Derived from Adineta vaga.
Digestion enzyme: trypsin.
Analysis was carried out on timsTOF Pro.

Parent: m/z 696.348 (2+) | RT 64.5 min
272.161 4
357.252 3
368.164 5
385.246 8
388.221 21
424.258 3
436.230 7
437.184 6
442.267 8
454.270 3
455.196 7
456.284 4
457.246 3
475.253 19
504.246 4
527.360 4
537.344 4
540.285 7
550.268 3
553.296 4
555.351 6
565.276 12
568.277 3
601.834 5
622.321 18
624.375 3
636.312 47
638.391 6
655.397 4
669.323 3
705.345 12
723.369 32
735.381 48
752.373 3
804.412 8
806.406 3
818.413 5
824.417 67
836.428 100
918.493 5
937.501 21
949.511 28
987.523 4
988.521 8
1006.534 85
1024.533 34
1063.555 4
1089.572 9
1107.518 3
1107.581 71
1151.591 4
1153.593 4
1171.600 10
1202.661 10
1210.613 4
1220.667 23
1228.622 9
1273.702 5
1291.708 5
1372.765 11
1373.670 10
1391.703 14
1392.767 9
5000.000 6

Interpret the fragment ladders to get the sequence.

The precursor ion (m/z 696.348, charge 2+) has a neutral mass of 1390.681 Da.

From the C-terminus, the y series, with water plus one proton (19.018) as its origin:
y(n) 388.221: +369.203 = residues left unassigned
y(n) 475.253: +87.032 = S
y(n) 622.321: +147.068 = F
y(n) 723.369: +101.048 = T
y(n) 824.417: +101.048 = T
y(n) 937.501: +113.084 = L/I
y(n) 1024.533: +87.032 = S
y(n) 1171.600: +147.067 = F
y(n) 1228.622: +57.022 = G
From the last y ion up to MH+: 163.07 = Y

b ladder, read from the N-terminal end, beginning with a proton (1.007):
b(n) 368.164: +367.157 = residues left unassigned
b(n) 455.196: +87.032 = S
b(n) 568.277: +113.081 = L/I
b(n) 669.323: +101.046 = T

Reading, N- to C-terminus: YGFSLTTFS<369.203> (unresolved stretches are given as masses). L = Leu or Ile.

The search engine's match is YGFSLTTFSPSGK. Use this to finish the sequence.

369.203: PSGK, 369.201 by calculation
Total: 1390.677 Da calculated, 1390.681 Da from the precursor.

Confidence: confident
Interpreted peaks: {"b3": 368.16, "y4": 388.22, "b4-H2O": 437.18, "b4": 455.20, "y5-H2O": 457.25, "y5": 475.25, "a5": 540.29, "b5-H2O": 550.27, "b5": 568.28, "y6": 622.32, "b6": 669.32, "y7": 723.37, "y8-H2O": 806.41, "y8": 824.42, "y9": 937.50, "y10": 1024.53, "y11-H2O": 1153.59, "y11": 1171.60, "y12-H2O": 1210.61, "y12": 1228.62}
Likely interfering peptide: VALTGLTVAENFR, 2+, precursor 695.89. Ions: b4 385.25, y3 436.23, b5 442.27, b6 555.35, y4 565.28, y5 636.31, y6 735.38, y7 836.43, y8 949.51, y9 1006.53, y10 1107.58, y11 1220.67, y12 1291.71